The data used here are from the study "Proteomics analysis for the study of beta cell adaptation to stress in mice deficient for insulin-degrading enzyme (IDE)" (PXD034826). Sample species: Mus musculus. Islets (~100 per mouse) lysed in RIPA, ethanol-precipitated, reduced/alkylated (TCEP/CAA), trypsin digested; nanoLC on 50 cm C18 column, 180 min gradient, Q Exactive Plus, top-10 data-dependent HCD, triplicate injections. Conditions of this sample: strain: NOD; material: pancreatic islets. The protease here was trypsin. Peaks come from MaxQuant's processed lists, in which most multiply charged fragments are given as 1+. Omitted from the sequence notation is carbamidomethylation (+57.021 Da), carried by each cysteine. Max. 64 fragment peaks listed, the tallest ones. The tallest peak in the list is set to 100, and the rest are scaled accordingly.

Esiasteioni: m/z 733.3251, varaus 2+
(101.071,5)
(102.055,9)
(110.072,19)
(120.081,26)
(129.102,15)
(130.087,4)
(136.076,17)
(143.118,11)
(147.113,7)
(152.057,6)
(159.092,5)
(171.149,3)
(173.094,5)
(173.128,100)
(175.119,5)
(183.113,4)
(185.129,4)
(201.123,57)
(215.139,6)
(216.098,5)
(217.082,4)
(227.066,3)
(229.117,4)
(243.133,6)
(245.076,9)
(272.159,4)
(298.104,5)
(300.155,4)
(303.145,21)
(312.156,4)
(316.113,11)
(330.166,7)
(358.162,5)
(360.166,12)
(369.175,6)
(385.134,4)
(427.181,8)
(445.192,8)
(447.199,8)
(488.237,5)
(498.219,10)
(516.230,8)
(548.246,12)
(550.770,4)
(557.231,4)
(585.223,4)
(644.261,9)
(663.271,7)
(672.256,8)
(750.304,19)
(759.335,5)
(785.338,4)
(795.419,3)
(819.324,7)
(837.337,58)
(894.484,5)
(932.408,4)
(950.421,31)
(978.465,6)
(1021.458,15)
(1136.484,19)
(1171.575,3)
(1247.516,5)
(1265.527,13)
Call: SLEDALSSDTSGHF - 0.99
Modified residues: none
Elemental formula: C61H92N16O26
Theoretical neutral mass: 1464.6369 Da
Mass error: -0.8 ppm
Intensity explained: 78%
Precursor neutral mass: 1464.636 Da
Cleavage: one end was not made by the enzyme
Ions assigned: a2 at 173.128, y8 at 837.337, b2 at 201.123, y9 at 950.421, immonium F at 120.081, y2 at 303.145, y7 at 750.304, immonium H at 110.072, y11 at 1136.484, y10 at 1021.458, y12 at 1265.527, y5 at 548.246, y3 at 360.166, EDA internal at 316.113, b5-18 at 498.219, ED internal at 245.076, immonium E at 102.055, y4 at 447.199, b5 at 516.230, b4-18 at 427.181, b4 at 445.192, y8-18 at 819.324, b3 at 330.166, y6 at 663.271, LE internal at 243.133, LE-28 internal at 215.139, y12-18 at 1247.516, EDA-18 internal at 298.104, a5 at 488.237, LED internal at 358.162, y9-18 at 932.408, b3-18 at 312.156, b2-18 at 183.113, DAL internal at 300.155, AL internal at 185.129, DT internal at 217.082, ALS internal at 272.159, ED-18 internal at 227.066